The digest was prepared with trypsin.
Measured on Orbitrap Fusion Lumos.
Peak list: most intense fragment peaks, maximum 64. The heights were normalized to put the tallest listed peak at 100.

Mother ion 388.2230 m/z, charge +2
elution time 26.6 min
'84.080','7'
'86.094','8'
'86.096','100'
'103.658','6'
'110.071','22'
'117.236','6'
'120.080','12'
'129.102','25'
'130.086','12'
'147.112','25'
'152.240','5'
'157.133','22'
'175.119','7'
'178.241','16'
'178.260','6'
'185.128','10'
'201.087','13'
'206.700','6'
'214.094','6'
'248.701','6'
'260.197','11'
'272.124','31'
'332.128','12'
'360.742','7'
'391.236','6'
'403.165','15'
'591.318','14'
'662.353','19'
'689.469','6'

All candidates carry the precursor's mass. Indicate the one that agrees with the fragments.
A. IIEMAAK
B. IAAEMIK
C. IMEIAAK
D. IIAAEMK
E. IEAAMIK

B (IAAEMIK).

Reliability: 99%
Marked peaks: 147.112 = y1 | 260.197 = y2 | 391.236 = y3 | 591.318 = y5 | 662.353 = y6 | 185.128 = b2 | 129.102 = y1-H2O | 130.086 = y1-NH3 | 157.133 = a2 | 201.087 = internal AE | 272.124 = internal AAE | 332.128 = internal AEM | 403.165 = internal AAEM | 84.080 = K-NH3 immonium | 86.096 = L/I immonium